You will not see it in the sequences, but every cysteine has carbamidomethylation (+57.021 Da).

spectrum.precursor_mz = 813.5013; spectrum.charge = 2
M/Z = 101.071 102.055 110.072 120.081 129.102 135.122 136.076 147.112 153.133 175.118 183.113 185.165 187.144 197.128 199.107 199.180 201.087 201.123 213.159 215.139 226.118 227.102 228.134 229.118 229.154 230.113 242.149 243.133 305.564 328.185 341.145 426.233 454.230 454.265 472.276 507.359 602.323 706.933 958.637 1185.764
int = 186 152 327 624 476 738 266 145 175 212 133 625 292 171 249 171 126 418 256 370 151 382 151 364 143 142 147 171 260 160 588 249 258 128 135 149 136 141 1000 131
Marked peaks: 958.64 y8, 135.12 y1-18, 341.15 int(PEN), 215.14 b2, 187.14 a2, 454.23 int(PENL), 101.07 immonium Q, 153.13 y1, 197.13 b2-18, 102.06 immonium E, 507.36 y4, 1185.76 y10
What it could be: {"ITPENLPQILLQLK[+6.0201]": "fairly high, 85%"}
Modified residues: a heavy SILAC label on K14; Chemical formula: C69[13C]6H130N18O21; Explained intensity: 38%; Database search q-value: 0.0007; Observed mass: 1624.988 Da

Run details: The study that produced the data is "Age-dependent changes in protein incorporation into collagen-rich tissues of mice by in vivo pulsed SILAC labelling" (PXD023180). The biological source of the sample is Mus musculus. Conditions of this sample: treatment: pulsed SILAC heavy lysine diet. Digestion was done with trypsin. Which fragmentation method? HCD.